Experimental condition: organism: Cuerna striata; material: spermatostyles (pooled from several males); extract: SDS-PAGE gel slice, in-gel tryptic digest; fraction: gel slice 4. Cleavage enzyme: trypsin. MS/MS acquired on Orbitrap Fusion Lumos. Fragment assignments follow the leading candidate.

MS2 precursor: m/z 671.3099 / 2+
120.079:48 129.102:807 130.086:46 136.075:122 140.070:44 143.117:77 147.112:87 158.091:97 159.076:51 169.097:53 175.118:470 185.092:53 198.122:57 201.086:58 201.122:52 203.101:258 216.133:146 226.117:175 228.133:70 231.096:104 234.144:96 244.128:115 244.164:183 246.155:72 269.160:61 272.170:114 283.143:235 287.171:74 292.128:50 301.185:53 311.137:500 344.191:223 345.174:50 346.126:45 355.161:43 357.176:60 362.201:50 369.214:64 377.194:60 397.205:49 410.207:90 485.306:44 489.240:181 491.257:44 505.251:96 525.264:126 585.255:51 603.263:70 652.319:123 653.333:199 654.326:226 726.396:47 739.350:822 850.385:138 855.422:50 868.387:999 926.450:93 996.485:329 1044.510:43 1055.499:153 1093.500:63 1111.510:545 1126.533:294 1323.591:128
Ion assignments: 175.118 [y1], 246.155 [y2], 377.194 [y3], 505.251 [y4], 652.319 [y5], 739.350 [y6], 868.387 [y7], 996.485 [y8], 1111.510 [y9], 231.096 [b2], 346.126 [b3], 603.263 [b5], 158.091 [y1-NH3], 850.385 [y7-H2O], 1093.500 [y9-H2O], 203.101 [a2], 216.133 [int. DK-CO], 244.128 [int. DK], 345.174 [int. KES], 120.079 [imm F]
Putative IDs: {"TEDKESFQMAR": "near certain"}
Modifications: none | Elemental formula: C55H88N16O21S | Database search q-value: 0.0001 | Measured neutral mass: 1340.605 Da | Order not shown by the fragments: T1-E2